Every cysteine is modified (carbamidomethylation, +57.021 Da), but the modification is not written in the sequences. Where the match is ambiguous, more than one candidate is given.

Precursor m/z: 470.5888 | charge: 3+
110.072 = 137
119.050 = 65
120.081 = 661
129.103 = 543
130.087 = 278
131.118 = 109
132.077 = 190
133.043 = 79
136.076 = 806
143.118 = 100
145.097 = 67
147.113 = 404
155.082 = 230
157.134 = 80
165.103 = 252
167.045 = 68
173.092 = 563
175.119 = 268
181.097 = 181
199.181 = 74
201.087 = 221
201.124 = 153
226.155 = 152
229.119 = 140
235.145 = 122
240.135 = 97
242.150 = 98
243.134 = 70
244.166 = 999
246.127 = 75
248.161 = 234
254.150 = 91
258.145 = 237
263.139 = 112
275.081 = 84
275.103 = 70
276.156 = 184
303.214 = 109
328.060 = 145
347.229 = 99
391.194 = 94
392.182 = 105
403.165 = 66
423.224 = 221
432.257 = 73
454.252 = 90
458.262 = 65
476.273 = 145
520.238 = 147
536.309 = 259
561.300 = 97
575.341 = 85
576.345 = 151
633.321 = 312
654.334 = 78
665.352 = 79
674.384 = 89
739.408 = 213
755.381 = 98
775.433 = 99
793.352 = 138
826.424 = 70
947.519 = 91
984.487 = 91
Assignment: LQALSAATAEHAAR
Probability correct: 90%
Not ruled out: none found
Mods: none; Theoretical neutral mass: 1408.7423 Da; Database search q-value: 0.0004; From protein: Ras association domain-containing protein 7 (Rassf7, Q9DD19); Residues: 198-211; Measured neutral mass: 1408.745 Da
Fragment ions:
110.072 = 137 "imm(H)"
119.050 = 65 "?"
120.081 = 661 "?"
129.103 = 543 "?"
130.087 = 278 "?"
131.118 = 109 "?"
132.077 = 190 "?"
133.043 = 79 "?"
136.076 = 806 "?"
143.118 = 100 "?"
145.097 = 67 "?"
147.113 = 404 "?"
155.082 = 230 "?"
157.134 = 80 "?"
165.103 = 252 "?"
167.045 = 68 "?"
173.092 = 563 "?"
175.119 = 268 "y(1)"
181.097 = 181 "?"
199.181 = 74 "?"
201.087 = 221 "?"
201.124 = 153 "?"
226.155 = 152 "?"
229.119 = 140 "?"
235.145 = 122 "?"
240.135 = 97 "?"
242.150 = 98 "b(2)"
243.134 = 70 "?"
244.166 = 999 "?"
246.127 = 75 "?"
248.161 = 234 "?"
254.150 = 91 "?"
258.145 = 237 "?"
263.139 = 112 "?"
275.081 = 84 "?"
275.103 = 70 "?"
276.156 = 184 "?"
303.214 = 109 "?"
328.060 = 145 "?"
347.229 = 99 "?"
391.194 = 94 "?"
392.182 = 105 "?"
403.165 = 66 "?"
423.224 = 221 "?"
432.257 = 73 "?"
454.252 = 90 "y(4)"
458.262 = 65 "?"
476.273 = 145 "?"
520.238 = 147 "?"
536.309 = 259 "?"
561.300 = 97 "?"
575.341 = 85 "?"
576.345 = 151 "?"
633.321 = 312 "?"
654.334 = 78 "y(6)"
665.352 = 79 "?"
674.384 = 89 "?"
739.408 = 213 "?"
755.381 = 98 "y(7)"
775.433 = 99 "?"
793.352 = 138 "?"
826.424 = 70 "y(8)"
947.519 = 91 "?"
984.487 = 91 "y(10)"
Likely co-fragmented peptide: YQAVTATLEEKR [z=3] - y(2) 303.214, y(3) 432.257, y(4) 561.300, y(5) 674.384, y(6) 775.433, y(8) 947.519

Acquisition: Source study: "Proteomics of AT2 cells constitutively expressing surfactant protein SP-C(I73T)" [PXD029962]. The sample under study is from Mus musculus. Recorded for this sample: strain: C57BL/6J; material: isolated lung alveolar type 2 cells; genotype: Sftpc I73T knock-in with Emc3 deletion in AT2 cells (I73T/CreERT;Emc3 flox/flox). Enzyme used for proteolysis: trypsin. Fragment spectra were generated by HCD and measured on Q Exactive HF.